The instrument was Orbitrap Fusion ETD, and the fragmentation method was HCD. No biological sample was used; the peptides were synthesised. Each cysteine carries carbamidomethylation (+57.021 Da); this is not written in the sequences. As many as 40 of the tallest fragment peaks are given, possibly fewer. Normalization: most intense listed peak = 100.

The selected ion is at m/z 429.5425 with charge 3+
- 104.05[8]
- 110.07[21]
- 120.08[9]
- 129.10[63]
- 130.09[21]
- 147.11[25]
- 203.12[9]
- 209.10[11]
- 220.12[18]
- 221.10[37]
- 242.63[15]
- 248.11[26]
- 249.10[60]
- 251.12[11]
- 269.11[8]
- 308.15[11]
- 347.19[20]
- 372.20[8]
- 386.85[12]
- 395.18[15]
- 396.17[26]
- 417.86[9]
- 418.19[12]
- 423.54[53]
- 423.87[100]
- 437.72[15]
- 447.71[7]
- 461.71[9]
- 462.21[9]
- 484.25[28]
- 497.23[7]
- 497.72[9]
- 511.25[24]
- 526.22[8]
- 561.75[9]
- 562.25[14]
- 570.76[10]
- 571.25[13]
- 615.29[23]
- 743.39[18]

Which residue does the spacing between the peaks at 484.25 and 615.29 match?
Observed difference: 131.04. Matching residue: methionine (M). Residue mass: 131.04.

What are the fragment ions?
- y1, 147.11
- y3, 347.19
- y4, 484.25
- y4^2, 242.63
- y5, 615.29
- y5^2, 308.15
- y6, 743.39
- y6^2, 372.20
- y7^2, 437.72
- y8^2, 511.25
- y9^3, 386.85
- b9^2, 570.76
- y1-H2O, 129.10
- y1-NH3, 130.09
- b2-H2O, 248.11
- b2-NH3, 249.10
- b3-H2O, 395.18
- b3-NH3, 396.17
- b4-H2O, 526.22
- b7-H2O^2, 461.71
- b7-NH3^2, 462.21
- b8-H2O^2, 497.23
- b8-NH3^2, 497.72
- b9-H2O^2, 561.75
- b9-NH3^2, 562.25
- precursor-H2O^3, 423.54
- precursor-NH3^3, 423.87
- internal HA, 209.10
- internal MH, 269.11
- imm M, 104.05
- imm H, 110.07
- imm F, 120.08
- b9^2 isotope, 571.25

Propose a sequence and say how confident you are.
1. QHFMKMHAEK (near certain, 99%)